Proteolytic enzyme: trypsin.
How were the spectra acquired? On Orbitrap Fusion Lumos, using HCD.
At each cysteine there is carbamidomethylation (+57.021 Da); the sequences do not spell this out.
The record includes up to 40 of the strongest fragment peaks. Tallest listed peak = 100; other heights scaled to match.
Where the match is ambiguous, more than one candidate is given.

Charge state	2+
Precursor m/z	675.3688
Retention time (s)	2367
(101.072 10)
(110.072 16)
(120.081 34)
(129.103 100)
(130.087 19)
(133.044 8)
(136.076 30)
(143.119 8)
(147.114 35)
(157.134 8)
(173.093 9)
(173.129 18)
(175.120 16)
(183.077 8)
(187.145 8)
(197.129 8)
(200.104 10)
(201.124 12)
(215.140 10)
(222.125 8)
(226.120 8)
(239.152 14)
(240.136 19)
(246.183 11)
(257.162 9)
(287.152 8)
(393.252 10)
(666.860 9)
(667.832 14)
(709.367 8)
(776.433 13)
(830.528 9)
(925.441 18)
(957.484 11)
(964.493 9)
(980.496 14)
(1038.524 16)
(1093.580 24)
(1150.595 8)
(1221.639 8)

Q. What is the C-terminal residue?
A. Lysine (K).

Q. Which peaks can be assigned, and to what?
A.
y(1) +K: 147.11
y(2) +V: 246.18
y(3) +F: 393.25
y(8): 980.50
y(9) +I: 1093.58
y(10) +Q: 1221.64
b(2) +KQ: 257.16
b(8): 957.48
y(1)-H2O: 129.10
y(1)-NH3: 130.09
b(2)-H2O: 239.15
b(2)-NH3: 240.14
parent-NH3^2: 666.86
imm Q: 101.07
imm F: 120.08

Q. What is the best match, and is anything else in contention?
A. KQIDELTEFVK
P(correct): 0.99

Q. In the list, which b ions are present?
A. b2 and b8.

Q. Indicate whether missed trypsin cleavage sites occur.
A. Uncut after K1; total 1.

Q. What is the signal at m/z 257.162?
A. The annotation at m/z 257.162 is b(2), which stands for the first 2 residues (KQ), charge 1+.